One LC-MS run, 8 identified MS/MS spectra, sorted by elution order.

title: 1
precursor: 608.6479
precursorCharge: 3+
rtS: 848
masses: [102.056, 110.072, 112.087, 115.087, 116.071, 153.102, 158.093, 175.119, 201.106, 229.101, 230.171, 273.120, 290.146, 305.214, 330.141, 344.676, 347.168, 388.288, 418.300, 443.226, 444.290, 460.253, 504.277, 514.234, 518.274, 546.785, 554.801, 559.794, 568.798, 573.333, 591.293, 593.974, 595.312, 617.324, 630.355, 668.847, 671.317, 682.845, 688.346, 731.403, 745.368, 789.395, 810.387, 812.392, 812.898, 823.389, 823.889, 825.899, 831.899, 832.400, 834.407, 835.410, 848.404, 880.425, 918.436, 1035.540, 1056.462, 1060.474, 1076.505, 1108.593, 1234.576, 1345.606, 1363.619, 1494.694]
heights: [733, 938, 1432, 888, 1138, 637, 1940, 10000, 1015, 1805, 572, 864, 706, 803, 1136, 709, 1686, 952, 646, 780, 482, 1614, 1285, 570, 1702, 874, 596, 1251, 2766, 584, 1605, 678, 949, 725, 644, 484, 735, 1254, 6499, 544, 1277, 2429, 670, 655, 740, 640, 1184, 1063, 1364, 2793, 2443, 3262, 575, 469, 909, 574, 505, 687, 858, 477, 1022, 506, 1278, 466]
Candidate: (tmtpro)-REGTGTETPMIGDR - 99%
Peak identities: E immonium at 102.056 | R-NH3 immonium at 112.087 | y1-NH3 at 158.093 | y1 at 175.119 | PM-CO internal at 201.106 | PM internal at 229.101 | y2-NH3 at 273.120 | y2 at 290.146 | intact tag at 305.214 | y3-NH3 at 330.141 | y6 2+ at 344.676 | y3 at 347.168 | y4-NH3 at 443.226 | y4 at 460.253 | PMIGD internal at 514.234 | b7 2+ at 518.274 | b8-H2O 2+ at 559.794 | b8 2+ at 568.798 | b2-NH3 at 573.333 | y5 at 591.293 | b9 2+ at 617.324 | b3-NH3 at 630.355 | y6-NH3 at 671.317 | b10 2+ at 682.845 | y6 at 688.346 | b4-NH3 at 731.403 | y7 at 789.395 | y8 at 918.436 | b7 at 1035.540 | y10 at 1076.505 | y12 at 1234.576 | y13-H2O at 1345.606 | y13 at 1363.619

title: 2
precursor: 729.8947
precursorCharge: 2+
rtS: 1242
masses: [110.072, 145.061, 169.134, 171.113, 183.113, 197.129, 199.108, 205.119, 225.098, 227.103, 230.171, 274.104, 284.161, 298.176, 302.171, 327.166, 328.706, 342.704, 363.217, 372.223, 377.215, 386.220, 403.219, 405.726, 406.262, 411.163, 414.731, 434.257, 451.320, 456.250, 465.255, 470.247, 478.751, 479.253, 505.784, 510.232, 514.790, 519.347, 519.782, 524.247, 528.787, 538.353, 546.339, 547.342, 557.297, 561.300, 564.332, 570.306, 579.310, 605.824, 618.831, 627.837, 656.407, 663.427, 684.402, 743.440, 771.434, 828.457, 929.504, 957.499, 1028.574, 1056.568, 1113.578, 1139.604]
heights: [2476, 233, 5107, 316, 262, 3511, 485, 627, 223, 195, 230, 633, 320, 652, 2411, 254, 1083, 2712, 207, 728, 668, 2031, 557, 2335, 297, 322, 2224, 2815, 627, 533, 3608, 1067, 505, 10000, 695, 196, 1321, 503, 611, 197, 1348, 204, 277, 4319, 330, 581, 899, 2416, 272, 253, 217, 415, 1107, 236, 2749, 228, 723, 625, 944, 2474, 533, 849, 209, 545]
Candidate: (tmtpro)-ELHSGEVTPVS - 99%
Peak identities: H immonium at 110.072 | SG internal at 145.061 | PV-CO internal at 169.134 | TP-CO internal at 171.113 | PV internal at 197.129 | TP internal at 199.108 | y2 at 205.119 | HS internal at 225.098 | SGE internal at 274.104 | y3-H2O at 284.161 | VTP internal at 298.176 | y3 at 302.171 | y4 at 403.219 | b5-H2O 2+ at 405.726 | a1 at 406.262 | HSGE internal at 411.163 | b5 2+ at 414.731 | b1 at 434.257 | b6-H2O 2+ at 470.247 | b6 2+ at 479.253 | a2 at 519.347 | b7-H2O 2+ at 519.782 | b7 2+ at 528.787 | b2 at 547.342 | b8-H2O 2+ at 570.306 | b8 2+ at 579.310 | b9-H2O 2+ at 618.831 | b9 2+ at 627.837 | a3 at 656.407 | b3 at 684.402 | a4 at 743.440 | b4 at 771.434 | b5 at 828.457 | a6 at 929.504 | b6 at 957.499 | a7 at 1028.574 | b7 at 1056.568 | b8-H2O at 1139.604

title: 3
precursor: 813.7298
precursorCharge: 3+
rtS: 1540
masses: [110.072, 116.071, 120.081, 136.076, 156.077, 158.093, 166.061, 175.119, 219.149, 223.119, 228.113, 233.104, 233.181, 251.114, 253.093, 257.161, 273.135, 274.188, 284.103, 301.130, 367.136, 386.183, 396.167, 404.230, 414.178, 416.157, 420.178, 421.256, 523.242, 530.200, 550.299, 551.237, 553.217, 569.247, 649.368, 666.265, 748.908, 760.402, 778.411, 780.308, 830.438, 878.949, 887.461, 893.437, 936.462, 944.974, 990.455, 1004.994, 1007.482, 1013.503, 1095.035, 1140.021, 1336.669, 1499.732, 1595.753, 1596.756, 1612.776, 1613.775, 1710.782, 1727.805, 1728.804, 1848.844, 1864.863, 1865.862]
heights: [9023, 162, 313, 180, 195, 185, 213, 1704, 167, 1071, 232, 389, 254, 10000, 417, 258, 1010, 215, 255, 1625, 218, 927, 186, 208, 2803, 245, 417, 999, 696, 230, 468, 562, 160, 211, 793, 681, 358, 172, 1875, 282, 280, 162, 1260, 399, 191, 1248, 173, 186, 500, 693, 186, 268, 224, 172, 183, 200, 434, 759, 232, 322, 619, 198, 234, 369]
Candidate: (ac)-AHYHDNYGK(tmtpro)NDEVEFVR - 99%
Peak identities: H immonium at 110.072 | F immonium at 120.081 | Y immonium at 136.076 | y1-NH3 at 158.093 | y1 at 175.119 | a2 at 223.119 | b2-H2O at 233.104 | b2 at 251.114 | HD internal at 253.093 | y2-NH3 at 257.161 | HY-CO internal at 273.135 | y2 at 274.188 | HY internal at 301.130 | HDN internal at 367.136 | a3 at 386.183 | b3-H2O at 396.167 | y3-NH3 at 404.230 | b3 at 414.178 | YHD internal at 416.157 | y3 at 421.256 | a4 at 523.242 | YHDN internal at 530.200 | y4 at 550.299 | b4 at 551.237 | HYHD internal at 553.217 | y5 at 649.368 | b5 at 666.265 | y10 2+ at 748.908 | y6-H2O at 760.402 | y6 at 778.411 | b6 at 780.308 | y11 2+ at 830.438 | y12-NH3 2+ at 878.949 | y12 2+ at 887.461 | y7 at 893.437 | y13-NH3 2+ at 936.462 | y13 2+ at 944.974 | y8-NH3 at 990.455 | y14-NH3 2+ at 1004.994 | y8 at 1007.482 | y14 2+ at 1013.503 | y15 2+ at 1095.035

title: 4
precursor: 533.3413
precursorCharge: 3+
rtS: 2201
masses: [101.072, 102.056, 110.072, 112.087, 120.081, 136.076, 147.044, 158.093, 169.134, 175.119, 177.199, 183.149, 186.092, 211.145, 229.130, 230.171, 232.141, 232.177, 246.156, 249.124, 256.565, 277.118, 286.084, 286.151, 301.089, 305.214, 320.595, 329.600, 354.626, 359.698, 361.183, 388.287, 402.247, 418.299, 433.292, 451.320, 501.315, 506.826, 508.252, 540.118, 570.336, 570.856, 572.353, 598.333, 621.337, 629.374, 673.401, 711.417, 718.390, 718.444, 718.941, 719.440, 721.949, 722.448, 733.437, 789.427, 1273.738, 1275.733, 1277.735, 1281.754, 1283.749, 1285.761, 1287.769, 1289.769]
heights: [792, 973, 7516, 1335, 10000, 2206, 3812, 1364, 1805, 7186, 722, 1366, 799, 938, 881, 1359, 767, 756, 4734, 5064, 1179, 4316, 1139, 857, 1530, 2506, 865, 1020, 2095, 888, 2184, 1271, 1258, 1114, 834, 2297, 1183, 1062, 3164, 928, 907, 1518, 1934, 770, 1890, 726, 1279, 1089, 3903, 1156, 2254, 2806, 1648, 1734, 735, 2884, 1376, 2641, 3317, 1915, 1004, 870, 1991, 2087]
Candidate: (tmtpro)-QK(tmtpro)FQILGR - 98%
Peak identities: Q immonium at 101.072 | R-NH3 immonium at 112.087 | F immonium at 120.081 | y1-NH3 at 158.093 | y1 at 175.119 | y2 at 232.141 | intact tag at 305.214 | b2 2+ at 433.292 | b3 2+ at 506.826 | b4 2+ at 570.856 | y6 at 733.437

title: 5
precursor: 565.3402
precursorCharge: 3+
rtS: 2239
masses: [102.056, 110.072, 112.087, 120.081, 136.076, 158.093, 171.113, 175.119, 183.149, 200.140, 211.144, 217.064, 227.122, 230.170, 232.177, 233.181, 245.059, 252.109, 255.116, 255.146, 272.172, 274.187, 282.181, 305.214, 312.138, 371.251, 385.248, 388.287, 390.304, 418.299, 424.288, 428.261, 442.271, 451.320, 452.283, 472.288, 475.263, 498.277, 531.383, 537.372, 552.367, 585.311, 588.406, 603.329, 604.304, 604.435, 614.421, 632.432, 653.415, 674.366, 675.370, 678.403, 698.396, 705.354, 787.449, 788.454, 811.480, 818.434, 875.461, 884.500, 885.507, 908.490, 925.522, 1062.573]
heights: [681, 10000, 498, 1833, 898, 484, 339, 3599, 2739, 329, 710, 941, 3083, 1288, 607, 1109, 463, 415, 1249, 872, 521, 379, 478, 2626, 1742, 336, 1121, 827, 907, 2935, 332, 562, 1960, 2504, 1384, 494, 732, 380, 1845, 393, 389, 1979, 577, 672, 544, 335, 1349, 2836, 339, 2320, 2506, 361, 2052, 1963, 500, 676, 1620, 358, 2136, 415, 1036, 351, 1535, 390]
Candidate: (tmtpro)-LLTHNLLSSHVR - 99%
Peak identities: H immonium at 110.072 | R-NH3 immonium at 112.087 | y1-NH3 at 158.093 | y1 at 175.119 | HN internal at 252.109 | y2 at 274.187 | intact tag at 305.214 | b4 2+ at 385.248 | a1 at 390.304 | b1 at 418.299 | b5 2+ at 442.271 | y4 at 498.277 | b2 at 531.383 | y5 at 585.311 | a3 at 604.435 | b3-H2O at 614.421 | b3 at 632.432 | y6 at 698.396 | y7 at 811.480 | y8-NH3 at 908.490 | y8 at 925.522 | y9 at 1062.573

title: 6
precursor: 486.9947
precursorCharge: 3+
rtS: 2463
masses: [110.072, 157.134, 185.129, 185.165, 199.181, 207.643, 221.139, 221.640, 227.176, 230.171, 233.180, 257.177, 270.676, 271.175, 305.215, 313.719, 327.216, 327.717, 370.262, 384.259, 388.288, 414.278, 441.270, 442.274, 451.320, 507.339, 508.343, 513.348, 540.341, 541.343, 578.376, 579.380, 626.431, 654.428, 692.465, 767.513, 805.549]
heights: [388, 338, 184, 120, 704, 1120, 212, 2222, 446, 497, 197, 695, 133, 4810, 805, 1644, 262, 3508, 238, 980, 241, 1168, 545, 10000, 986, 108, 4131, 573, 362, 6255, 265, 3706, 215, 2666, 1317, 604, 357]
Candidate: (tmtpro)-HVLLLAGK(tmtpro) - 99%
Peak identities: H immonium at 110.072 | LA-CO internal at 157.134 | LA internal at 185.129 | LL-CO internal at 199.181 | b1 2+ at 221.640 | LL internal at 227.176 | b2 2+ at 271.175 | intact tag at 305.215 | b3 2+ at 327.717 | b4 2+ at 384.259 | a1 at 414.278 | b1 at 442.274 | y1 at 451.320 | y2 at 508.343 | a2 at 513.348 | b2 at 541.343 | y3 at 579.380 | a3 at 626.431 | b3 at 654.428 | y4 at 692.465 | b4 at 767.513 | y5 at 805.549

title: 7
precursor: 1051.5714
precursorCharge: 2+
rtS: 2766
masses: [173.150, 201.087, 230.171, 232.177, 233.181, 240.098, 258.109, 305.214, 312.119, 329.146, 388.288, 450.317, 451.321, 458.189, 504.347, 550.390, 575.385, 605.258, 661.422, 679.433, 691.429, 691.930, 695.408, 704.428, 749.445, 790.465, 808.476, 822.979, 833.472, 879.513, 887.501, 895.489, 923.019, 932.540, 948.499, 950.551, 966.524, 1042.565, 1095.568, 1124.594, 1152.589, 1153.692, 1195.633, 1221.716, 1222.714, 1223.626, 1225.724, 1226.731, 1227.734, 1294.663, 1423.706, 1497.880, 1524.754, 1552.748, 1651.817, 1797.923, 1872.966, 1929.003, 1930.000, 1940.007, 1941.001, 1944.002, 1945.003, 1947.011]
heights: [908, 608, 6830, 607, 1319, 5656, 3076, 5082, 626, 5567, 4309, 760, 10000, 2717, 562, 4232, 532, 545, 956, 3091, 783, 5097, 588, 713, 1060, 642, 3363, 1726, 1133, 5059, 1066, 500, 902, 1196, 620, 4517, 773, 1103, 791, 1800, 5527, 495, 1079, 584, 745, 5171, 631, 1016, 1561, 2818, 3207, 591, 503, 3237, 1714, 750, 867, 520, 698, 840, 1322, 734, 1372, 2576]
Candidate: (ac)-SQAEFDK(tmtpro)AAEEVK(tmtpro) - 99%
Peak identities: AE internal at 201.087 | b2-H2O at 240.098 | b2 at 258.109 | intact tag at 305.214 | b3-NH3 at 312.119 | b3 at 329.146 | y1 at 451.321 | b4 at 458.189 | K(tmtpro)A internal at 504.347 | y2 at 550.390 | K(tmtpro)AA internal at 575.385 | b5 at 605.258 | y3-H2O at 661.422 | y3 at 679.433 | y7 2+ at 691.930 | FDK(tmtpro) internal at 695.408 | K(tmtpro)AAE internal at 704.428 | y8 2+ at 749.445 | y4-H2O at 790.465 | y4 at 808.476 | y9 2+ at 822.979 | y5 at 879.513 | y10 2+ at 887.501 | y11 2+ at 923.019 | y6-H2O at 932.540 | y6 at 950.551 | prec-H2O 2+ at 1042.565 | a7 at 1124.594 | b7 at 1152.589 | a8 at 1195.633 | b8 at 1223.626 | b9 at 1294.663 | b10 at 1423.706 | y8 at 1497.880 | a11 at 1524.754 | b11 at 1552.748 | b12 at 1651.817

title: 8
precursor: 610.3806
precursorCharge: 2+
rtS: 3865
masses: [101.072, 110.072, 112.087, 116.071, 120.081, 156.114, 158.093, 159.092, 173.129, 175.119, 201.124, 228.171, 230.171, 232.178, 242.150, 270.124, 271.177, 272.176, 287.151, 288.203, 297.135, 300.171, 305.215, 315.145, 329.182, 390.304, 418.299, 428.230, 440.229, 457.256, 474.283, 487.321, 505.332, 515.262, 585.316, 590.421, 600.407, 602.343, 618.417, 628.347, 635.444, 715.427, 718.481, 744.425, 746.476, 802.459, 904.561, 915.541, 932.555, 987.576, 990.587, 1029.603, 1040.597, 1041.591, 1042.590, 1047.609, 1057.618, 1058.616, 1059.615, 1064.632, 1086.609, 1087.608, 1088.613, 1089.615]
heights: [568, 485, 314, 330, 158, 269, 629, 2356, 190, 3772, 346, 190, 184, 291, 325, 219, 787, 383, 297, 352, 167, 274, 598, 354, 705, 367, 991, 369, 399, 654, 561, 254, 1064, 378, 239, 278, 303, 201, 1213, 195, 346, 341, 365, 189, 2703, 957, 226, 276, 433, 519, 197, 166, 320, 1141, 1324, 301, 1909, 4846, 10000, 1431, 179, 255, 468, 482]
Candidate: (tmtpro)-ISLQWLR - 99%
Peak identities: Q immonium at 101.072 | R-NH3 immonium at 112.087 | y1-NH3 at 158.093 | W immonium at 159.092 | y1 at 175.119 | y2-NH3 at 271.177 | y2 at 288.203 | intact tag at 305.215 | SLQ internal at 329.182 | a1 at 390.304 | b1 at 418.299 | LQW internal at 428.230 | y3-NH3 at 457.256 | y3 at 474.283 | b2-H2O at 487.321 | b2 at 505.332 | SLQW internal at 515.262 | y4-NH3 at 585.316 | a3 at 590.421 | b3-H2O at 600.407 | y4 at 602.343 | b3 at 618.417 | y5 at 715.427 | a4 at 718.481 | b4 at 746.476 | y6 at 802.459 | a5 at 904.561 | b5 at 932.555

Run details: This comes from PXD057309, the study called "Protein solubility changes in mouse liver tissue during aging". Organism(s): Mus musculus. The study examines how protein solubility changes in mouse liver with age, profiling soluble and insoluble (insolubilome) protein fractions. Liver tissue fractions from mice of different ages were TMT 18-plex labelled, pooled and fractionated, so each run holds all conditions. Sample details: run type: fraction series; material: liver; fraction: 15. Enzyme: trypsin. Instrument: Orbitrap Exploris 480, HCD.